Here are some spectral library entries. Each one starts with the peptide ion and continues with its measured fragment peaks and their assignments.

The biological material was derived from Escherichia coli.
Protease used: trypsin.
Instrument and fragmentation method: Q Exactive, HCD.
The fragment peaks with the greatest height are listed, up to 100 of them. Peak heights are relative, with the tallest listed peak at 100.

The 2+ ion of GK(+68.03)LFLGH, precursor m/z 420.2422
101.071:1
104.053:1
110.072:17 [immonium H]
120.081:24 [immonium F]
122.081:1
123.092:2
129.102:7
130.087:6
133.086:1
136.076:4
138.091:2
140.144:4
147.113:8
149.024:5
150.091:1
152.107:100
155.045:5
156.077:25 [y1]
158.092:2
166.086:1
167.093:1
169.134:3
172.072:1
175.119:8
185.132:1
188.084:8
190.080:3
193.098:1
195.088:5 [y2-H2O]
197.129:1
204.135:2
209.128:1
213.098:24 [y2]
217.136:2
219.150:1
223.108:9
225.123:1
226.155:1 [a2]
227.176:1
233.165:4
237.123:6 [b2-NH3]
239.114:5
240.135:8
245.129:1
246.182:1
254.150:14 [b2]
260.197:3
261.159:4
268.130:1
282.218:5
308.170:1 [y3-H2O]
310.212:1
312.155:3
326.182:8 [y3]
338.184:1
340.260:1
367.234:3 [b3]
377.185:1
395.203:6
438.214:1
456.318:5
473.252:6 [y4]
483.237:1
540.327:1
571.343:3
586.336:6 [y5]
591.324:2
Confidence: probable, 90%

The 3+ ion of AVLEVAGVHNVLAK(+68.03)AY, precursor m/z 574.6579
101.071:2
102.055:2 [immonium E]
110.072:8 [immonium H]
119.049:3
120.081:11
123.044:3
129.102:3
130.050:1
130.065:5
130.086:1
133.086:2
136.076:27 [immonium Y]
140.143:1
143.118:26 [a2]
147.044:2
147.113:2
152.107:100
159.078:1
159.092:3
165.055:15
166.087:4
169.097:2
169.134:5
171.113:16 [b2]
173.128:4
175.119:3
182.081:33 [y1]
185.128:2
185.165:1
192.103:1
197.128:1
201.123:3
205.098:1
207.113:2
213.159:1
215.139:4
225.123:1 [y3^2]
229.118:2
237.124:2
239.176:2
240.170:3
243.134:8
252.109:1
253.118:11 [y2]
268.166:6
270.108:1
272.124:1
284.197:4 [b3]
300.197:1
318.180:4
339.204:2 [int(AK(+68.03)A)]
342.204:2 [int(VLE)]
351.176:1 [int(VHN)]
359.698:1
381.249:2 [int(LAK(+68.03))]
383.192:1
389.182:1
409.207:4
413.241:4 [b4]
440.215:1
446.255:2
460.254:1
464.261:1 [int(HNVL)]
480.247:2
507.269:1
534.307:1
535.302:2
552.329:2
578.305:3
677.375:2
691.396:3
708.416:1
718.390:8
762.428:3 [b15-NH3^2]
779.457:2
780.428:2
790.454:1
806.419:1
814.439:1
820.433:2
861.488:2 [precursor^2]
878.521:2
891.491:1
919.497:5
958.538:1
990.538:4 [b10]
1007.561:3
1032.586:3
1089.605:4 [b11]
1103.623:4
1104.612:2
1120.649:5
1202.691:3 [b12]
1273.714:3
1274.736:2
1290.750:5
Confidence: probable, 90%